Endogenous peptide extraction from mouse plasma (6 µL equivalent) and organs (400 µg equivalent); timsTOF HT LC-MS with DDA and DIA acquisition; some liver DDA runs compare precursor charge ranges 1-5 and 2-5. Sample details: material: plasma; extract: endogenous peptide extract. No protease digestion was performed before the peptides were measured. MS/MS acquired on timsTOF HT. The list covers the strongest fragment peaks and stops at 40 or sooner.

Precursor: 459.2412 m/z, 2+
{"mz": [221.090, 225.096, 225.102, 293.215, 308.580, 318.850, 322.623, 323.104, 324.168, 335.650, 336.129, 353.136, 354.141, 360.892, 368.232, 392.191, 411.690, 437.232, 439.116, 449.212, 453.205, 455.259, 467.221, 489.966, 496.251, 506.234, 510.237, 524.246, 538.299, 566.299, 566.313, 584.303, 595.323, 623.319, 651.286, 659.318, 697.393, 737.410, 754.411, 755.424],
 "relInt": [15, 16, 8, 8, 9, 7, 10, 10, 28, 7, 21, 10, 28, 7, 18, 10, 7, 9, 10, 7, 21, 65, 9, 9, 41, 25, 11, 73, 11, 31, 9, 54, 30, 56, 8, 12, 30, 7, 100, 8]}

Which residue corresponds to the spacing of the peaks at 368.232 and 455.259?
The gap comes to 87.027. The residue that fits is serine (S), residue mass 87.032.

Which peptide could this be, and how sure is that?
* YGIESHVL | 99%

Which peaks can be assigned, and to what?
221.09 (b2), 324.17 (int SHV), 336.13 (int ESH-H2O), 354.14 (int ESH), 368.23 (y3), 455.26 (y4), 566.30 (y5-H2O), 584.30 (y5), 697.39 (y6), 754.41 (y7)